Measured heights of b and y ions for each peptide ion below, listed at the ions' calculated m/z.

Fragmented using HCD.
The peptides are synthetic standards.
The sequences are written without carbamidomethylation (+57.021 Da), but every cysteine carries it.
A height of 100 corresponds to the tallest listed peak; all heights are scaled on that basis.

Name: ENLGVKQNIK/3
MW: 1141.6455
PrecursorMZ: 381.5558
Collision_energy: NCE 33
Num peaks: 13
147.113 93 y1
244.093 10 b2
260.197 20 y2
315.700 52 y5++
365.235 26 y6++
374.240 29 y3
393.745 100 y7++
450.287 27 y8++
502.298 54 y4
507.309 5 y9++
630.393 88 y5
729.462 6 y6
786.483 22 y7

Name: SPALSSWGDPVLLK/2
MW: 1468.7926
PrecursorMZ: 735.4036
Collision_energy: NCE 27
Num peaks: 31
147.113 11 y1
185.092 24 b2
256.129 100 b3
260.197 16 y2
369.213 51 b4
373.281 14 y3
456.245 21 b5
464.269 1 y8++
472.349 1 y4
507.785 1 y9++
543.277 6 b6
551.301 1 y10++
569.402 64 y5
607.843 2 y11++
643.361 1 y12++
684.429 6 y6
691.888 15 y13++
729.357 6 b7
741.451 41 y7
786.378 1 b8
901.405 14 b9
927.530 29 y8
998.458 1 b10
1014.562 39 y9
1097.526 6 b11
1101.594 85 y10
1210.610 5 b12
1214.678 21 y11
1285.715 12 y12
1323.694 2 b13
1382.768 1 y13

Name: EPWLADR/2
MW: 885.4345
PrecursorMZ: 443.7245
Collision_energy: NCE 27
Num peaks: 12
175.119 17 y1
227.103 1 b2
237.637 1 y4++
290.146 21 y2
330.677 11 y5++
361.183 100 y3
379.203 15 y6++
413.182 1 b3
474.267 64 y4
526.266 1 b4
660.346 58 y5
757.399 1 y6

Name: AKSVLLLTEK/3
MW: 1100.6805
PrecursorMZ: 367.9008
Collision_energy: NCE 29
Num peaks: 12
147.113 100 y1
189.105 3 y3++
200.139 17 b2
245.647 2 y4++
276.155 30 y2
287.171 3 b3
377.203 71 y3
386.240 53 b4
490.287 63 y4
499.324 36 b5
603.371 19 y5
612.408 10 b6

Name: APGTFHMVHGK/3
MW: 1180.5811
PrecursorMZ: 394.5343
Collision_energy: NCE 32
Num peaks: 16
147.113 57 y1
169.097 24 b2
204.134 91 y2
226.119 15 b3
286.155 11 y5++
341.193 100 y3
354.684 62 y6++
428.218 39 y7++
440.262 43 y4
478.742 14 y8++
507.253 84 y9++
555.779 17 y10++
571.302 79 y5
708.361 42 y6
855.429 16 y7
1013.499 17 y9